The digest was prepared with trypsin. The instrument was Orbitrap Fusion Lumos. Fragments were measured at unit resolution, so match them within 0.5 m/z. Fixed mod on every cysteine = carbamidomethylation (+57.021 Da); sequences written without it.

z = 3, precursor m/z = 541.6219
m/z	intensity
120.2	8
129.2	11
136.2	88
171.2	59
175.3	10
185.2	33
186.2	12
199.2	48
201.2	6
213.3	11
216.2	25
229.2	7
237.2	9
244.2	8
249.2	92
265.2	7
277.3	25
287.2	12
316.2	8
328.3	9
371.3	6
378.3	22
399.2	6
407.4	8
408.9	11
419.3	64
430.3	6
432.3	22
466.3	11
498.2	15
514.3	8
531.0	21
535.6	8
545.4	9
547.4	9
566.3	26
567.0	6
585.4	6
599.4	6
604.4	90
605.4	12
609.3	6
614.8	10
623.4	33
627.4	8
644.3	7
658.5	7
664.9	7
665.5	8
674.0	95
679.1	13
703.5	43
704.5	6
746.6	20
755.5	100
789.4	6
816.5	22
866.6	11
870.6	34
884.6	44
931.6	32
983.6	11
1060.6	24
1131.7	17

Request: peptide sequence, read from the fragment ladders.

The precursor ion at m/z 541.6219 carries charge 3+, so its neutral mass is 1621.844 Da.

y-ion ladder, read starting at the C-terminus, from H2O plus a proton (19.018):
y1 175.3: +156.3 = R
y3 419.3: +244.0 = possibly D + E, or F + P, or L/I + M, or M(+15.99) + P (order not shown)
y4 547.4: +128.1 = K/Q
y5 604.4: +57.0 = G
y6 703.5: +99.1 = V
y7 816.5: +113.0 = L/I
y8 931.6: +115.1 = D
y9 1060.6: +129.0 = E
y10 1131.7: +71.1 = A
From the final y ion to the whole peptide (MH+): 491.2 = a gap of unknown composition

With a proton (1.007) as the starting point, the b ladder from the N-terminus reads:
b2 277.3: +276.3 = possibly E + F, or E + M(+15.99), or L/I + Y (order not shown)
b3 378.3: +101.0 = T

Given the precursor mass, the b ion at 378.3 and the y ion at 1131.7 break bonds that are 113.9 apart: N

From these steps alone: (276.3 Da)TNAEDLVG(K/Q)(244.0 Da)R. L = Leu or Ile.

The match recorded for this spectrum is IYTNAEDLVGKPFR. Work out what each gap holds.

The gap of 276.3 is IY, calculated 276.147.
The gap of 244.0 is PF, calculated 244.121.
Its calculated mass is 1621.846 Da, and the precursor gives 1621.844.

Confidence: very high
Annotated peaks:
120.2  immonium F
136.2  immonium Y
175.3  y1
249.2  a2
277.3  b2
378.3  b3
408.9  y7++
419.3  y3
466.3  y8++
531.0  y9++
535.6  parent-H2O+++
547.4  y4
566.3  y10++
604.4  y5
605.4  y5 iso1
623.4  y11++
664.9  y12-H2O++
674.0  y12++
703.5  y6
704.5  y6 iso1
746.6  y13-H2O++
755.5  y13++
789.4  b7-H2O
816.5  y7
931.6  y8
1060.6  y9
1131.7  y10